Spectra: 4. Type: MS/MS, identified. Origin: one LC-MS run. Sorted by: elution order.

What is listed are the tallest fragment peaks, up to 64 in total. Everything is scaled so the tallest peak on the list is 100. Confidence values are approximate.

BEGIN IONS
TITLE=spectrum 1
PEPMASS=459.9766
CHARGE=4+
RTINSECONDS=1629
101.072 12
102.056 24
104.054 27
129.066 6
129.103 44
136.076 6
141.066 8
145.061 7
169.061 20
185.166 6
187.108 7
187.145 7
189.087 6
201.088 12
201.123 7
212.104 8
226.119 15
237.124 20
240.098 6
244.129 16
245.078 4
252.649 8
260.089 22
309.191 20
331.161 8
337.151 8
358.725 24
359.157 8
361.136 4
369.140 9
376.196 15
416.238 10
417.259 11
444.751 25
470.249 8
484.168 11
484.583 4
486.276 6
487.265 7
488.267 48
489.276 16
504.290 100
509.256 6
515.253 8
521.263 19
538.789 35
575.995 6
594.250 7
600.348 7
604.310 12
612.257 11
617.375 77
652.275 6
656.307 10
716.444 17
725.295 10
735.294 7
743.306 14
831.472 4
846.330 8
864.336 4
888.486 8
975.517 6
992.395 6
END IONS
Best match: EGAEDKMTSGDVLSNRK [very high]
Intensity explained: 74% | Bonds covered: 9 of 16 | From protein: Golgi-resident adenosine 3',5'-bisphosphate 3'-phosphatase (BPNT2, Q9NX62) | Position in protein: 100-116 | Residues whose order the peaks leave open: E1-K6, N15-K17
Peak annotations:
* 101.072 = internal-GA-CO
* 102.056 = a1
* 104.054 = immonium M
* 129.066 = internal-GA
* 129.103 = y1-H2O
* 145.061 = internal-SG
* 169.061 = b2-H2O
* 189.087 = internal-TS
* 201.088 = internal-AE
* 201.123 = internal-LS
* 240.098 = b3-H2O
* 244.129 = internal-DK
* 245.078 = internal-ED
* 252.649 = y4²⁺
* 260.089 = internal-SGD
* 309.191 = y5²⁺
* 358.725 = y6²⁺
* 359.157 = internal-SGDV
* 361.136 = internal-TSGD
* 369.140 = b4-H2O
* 416.238 = y7²⁺
* 417.259 = y3
* 444.751 = y8²⁺
* 484.168 = b5-H2O
* 486.276 = y4-H2O
* 487.265 = y4-NH3
* 488.267 = y9²⁺
* 504.290 = y4
* 538.789 = y10²⁺
* 600.348 = y5-NH3
* 604.310 = y11²⁺
* 617.375 = y5
* 716.444 = y6
* 743.306 = b7-H2O
* 831.472 = y7
* 888.486 = y8
* 975.517 = y9

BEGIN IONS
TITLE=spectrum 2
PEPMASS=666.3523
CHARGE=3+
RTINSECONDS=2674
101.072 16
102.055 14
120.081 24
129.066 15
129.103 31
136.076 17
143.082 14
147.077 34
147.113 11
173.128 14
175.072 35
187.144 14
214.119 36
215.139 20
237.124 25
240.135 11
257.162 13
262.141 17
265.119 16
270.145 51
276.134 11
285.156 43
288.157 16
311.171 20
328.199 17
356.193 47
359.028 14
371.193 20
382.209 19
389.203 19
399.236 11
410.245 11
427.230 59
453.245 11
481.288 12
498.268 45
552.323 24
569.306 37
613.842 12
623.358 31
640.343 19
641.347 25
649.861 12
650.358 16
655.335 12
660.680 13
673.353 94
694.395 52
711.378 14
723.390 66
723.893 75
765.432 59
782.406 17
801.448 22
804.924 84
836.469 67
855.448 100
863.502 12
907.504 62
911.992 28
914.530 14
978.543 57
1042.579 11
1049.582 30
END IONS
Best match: SSLTYFQQQLKPGKEDK [very high]
Intensity explained: 50% | Bonds covered: 11 of 16 | From protein: Lysine-specific demethylase 2B (KDM2B, Q8NHM5) | Position in protein: 847-863 | Residues whose order the peaks leave open: G13-E15
Peak annotations:
* 101.072 = immonium Q
* 102.055 = immonium E
* 120.081 = immonium F
* 129.103 = y1-H2O
* 136.076 = immonium Y
* 147.077 = a2
* 147.113 = y1
* 175.072 = b2
* 262.141 = y2
* 270.145 = b3-H2O
* 288.157 = b3
* 371.193 = b4-H2O
* 389.203 = b4
* 498.268 = internal-QQQL
* 641.347 = y11-NH3²⁺
* 649.861 = y11²⁺
* 650.358 = y11²⁺+i
* 655.335 = y6-H2O
* 660.680 = p-NH3³⁺
* 673.353 = y6
* 711.378 = b12²⁺
* 723.390 = y12²⁺
* 723.893 = y12²⁺+i
* 801.448 = y7
* 804.924 = y13²⁺
* 855.448 = y14²⁺
* 911.992 = y15²⁺
* 914.530 = y8

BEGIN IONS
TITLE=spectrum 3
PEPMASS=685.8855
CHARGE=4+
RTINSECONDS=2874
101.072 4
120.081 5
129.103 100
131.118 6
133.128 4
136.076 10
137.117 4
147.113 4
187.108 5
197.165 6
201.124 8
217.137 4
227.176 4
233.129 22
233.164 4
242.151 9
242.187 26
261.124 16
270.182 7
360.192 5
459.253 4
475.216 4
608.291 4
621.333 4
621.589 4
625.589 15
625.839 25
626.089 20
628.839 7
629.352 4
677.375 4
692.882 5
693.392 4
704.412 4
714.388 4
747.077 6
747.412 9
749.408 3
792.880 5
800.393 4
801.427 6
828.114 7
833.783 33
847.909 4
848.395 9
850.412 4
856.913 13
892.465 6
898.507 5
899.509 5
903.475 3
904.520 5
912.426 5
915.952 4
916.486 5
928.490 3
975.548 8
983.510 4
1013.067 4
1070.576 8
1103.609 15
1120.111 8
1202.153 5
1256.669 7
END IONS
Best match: KIPYVDTQGQLIKPDKPNGIKMEK [high]
Intensity explained: 59% | Bonds covered: 11 of 23 | From protein: UDP-N-acetylhexosamine pyrophosphorylase (UAP1, Q16222) | Position in protein: 357-380 | Residues whose order the peaks leave open: K1-I2, T7-Q8, G9-I12, P14-K16, P17-I20, K21-E23
Peak annotations:
* 101.072 = immonium Q
* 129.103 = y1-H2O
* 136.076 = immonium Y
* 147.113 = y1
* 242.187 = b2
* 360.192 = internal-PYV
* 475.216 = internal-PYVD
* 625.589 = y22⁴⁺
* 625.839 = y22⁴⁺+i
* 626.089 = y22⁴⁺+2i
* 628.839 = y11²⁺
* 692.882 = y12²⁺
* 747.077 = y20³⁺
* 747.412 = y20³⁺+i
* 801.427 = y21³⁺
* 833.783 = y22³⁺
* 898.507 = y16²⁺
* 916.486 = y8
* 928.490 = b8-NH3
* 1013.067 = y18²⁺
* 1070.576 = y19²⁺
* 1103.609 = b20²⁺
* 1120.111 = y20²⁺
* 1256.669 = y11

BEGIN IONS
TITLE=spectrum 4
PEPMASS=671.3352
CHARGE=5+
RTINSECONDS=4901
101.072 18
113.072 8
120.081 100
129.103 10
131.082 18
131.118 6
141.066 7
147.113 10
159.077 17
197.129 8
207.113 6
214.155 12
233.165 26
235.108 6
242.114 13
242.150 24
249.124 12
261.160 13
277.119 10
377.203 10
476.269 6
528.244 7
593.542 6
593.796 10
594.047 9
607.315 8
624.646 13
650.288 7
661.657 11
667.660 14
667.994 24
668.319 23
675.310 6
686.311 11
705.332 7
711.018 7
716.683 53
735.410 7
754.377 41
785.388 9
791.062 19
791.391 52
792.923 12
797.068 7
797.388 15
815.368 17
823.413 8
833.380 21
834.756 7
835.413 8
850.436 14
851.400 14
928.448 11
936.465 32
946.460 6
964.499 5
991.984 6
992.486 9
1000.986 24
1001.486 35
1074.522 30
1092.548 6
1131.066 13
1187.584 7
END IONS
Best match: GTTGTQASFLQLFEGDDHKVEQLDKMVTEK [very high]
Intensity explained: 75% | Bonds covered: 15 of 29 | From protein: Adenylosuccinate lyase (ADSL, P30566) | Position in protein: 200-229 | Residues whose order the peaks leave open: G1-T2, T3-F9, G15-D17, H18-Q22, T28-E29
Peak annotations:
* 101.072 = immonium Q
* 120.081 = immonium F
* 129.103 = y1-H2O
* 131.082 = a2
* 141.066 = b2-H2O
* 147.113 = y1
* 159.077 = b2
* 207.113 = internal-SF-CO
* 214.155 = internal-LQ-CO
* 233.165 = internal-FL-CO
* 235.108 = internal-SF
* 242.114 = b3-H2O
* 242.150 = internal-LQ
* 249.124 = internal-FE-CO
* 261.160 = internal-FL
* 277.119 = internal-FE
* 377.203 = y3
* 476.269 = y4
* 528.244 = b6-H2O
* 607.315 = y5
* 624.646 = y16³⁺
* 667.660 = y17³⁺
* 667.994 = y17³⁺+i
* 686.311 = b8-H2O
* 716.683 = y18³⁺
* 735.410 = y6
* 754.377 = y19³⁺
* 792.923 = y13²⁺
* 797.068 = y20³⁺
* 797.388 = b22³⁺
* 833.380 = b9-H2O
* 834.756 = y21³⁺
* 850.436 = y7
* 851.400 = b9
* 936.465 = y16²⁺
* 946.460 = b10-H2O
* 991.984 = y17-H2O²⁺
* 992.486 = y17-H2O²⁺+i
* 1000.986 = y17²⁺
* 1001.486 = y17²⁺+i
* 1074.522 = y18²⁺
* 1131.066 = y19²⁺

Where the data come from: The sample was prepared from Homo sapiens. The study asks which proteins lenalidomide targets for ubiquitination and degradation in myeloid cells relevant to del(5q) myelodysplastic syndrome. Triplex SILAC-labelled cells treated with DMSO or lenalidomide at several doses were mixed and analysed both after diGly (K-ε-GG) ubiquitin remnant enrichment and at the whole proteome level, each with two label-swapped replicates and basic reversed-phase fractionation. Sample details: extract: whole proteome; method: triplex SILAC (light/medium/heavy), basic reversed-phase fractionation, Q Exactive; silac mix: light DMSO, medium lenalidomide 1 uM, heavy lenalidomide 10 uM; fraction: 12. Protease for the digest: trypsin. Which fragmentation method? HCD.